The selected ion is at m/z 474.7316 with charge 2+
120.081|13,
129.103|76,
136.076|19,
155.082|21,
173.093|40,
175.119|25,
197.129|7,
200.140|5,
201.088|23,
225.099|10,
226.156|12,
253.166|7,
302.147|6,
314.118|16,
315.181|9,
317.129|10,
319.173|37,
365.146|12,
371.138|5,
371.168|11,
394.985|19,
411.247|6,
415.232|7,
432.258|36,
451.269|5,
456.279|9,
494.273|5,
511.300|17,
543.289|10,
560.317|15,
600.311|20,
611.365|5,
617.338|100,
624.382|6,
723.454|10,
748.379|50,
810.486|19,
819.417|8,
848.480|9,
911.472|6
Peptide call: EAMGQLGSR, almost certain
PTMs: none; Bonds covered: 7 of 8; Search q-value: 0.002; Protein: Spatacsin (SPG11, Q96JI7); Location: 36-44; Neutral mass: 947.449 Da; Residues the ladder does not order: G7-S8
Peak annotations: 173.09 [a2], 175.12 [y1], 201.09 [b2], 302.15 [y3-NH3], 314.12 [b3-H2O], 317.13 [int MGQ], 319.17 [y3], 371.14 [b4-H2O], 415.23 [y4-NH3], 432.26 [y4], 543.29 [y5-NH3], 560.32 [y5], 600.31 [y6-NH3], 617.34 [y6], 748.38 [y7], 819.42 [y8]

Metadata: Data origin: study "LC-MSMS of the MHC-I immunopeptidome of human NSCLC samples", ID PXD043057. organism=Homo sapiens. Conditions of this sample: material: lung tumor tissue; clinical group: non-small cell lung carcinoma; extract: MHC class I immunoprecipitation (W6/32), eluted peptides. The analysis was done without digesting the sample with a protease. MS used: orbitrap.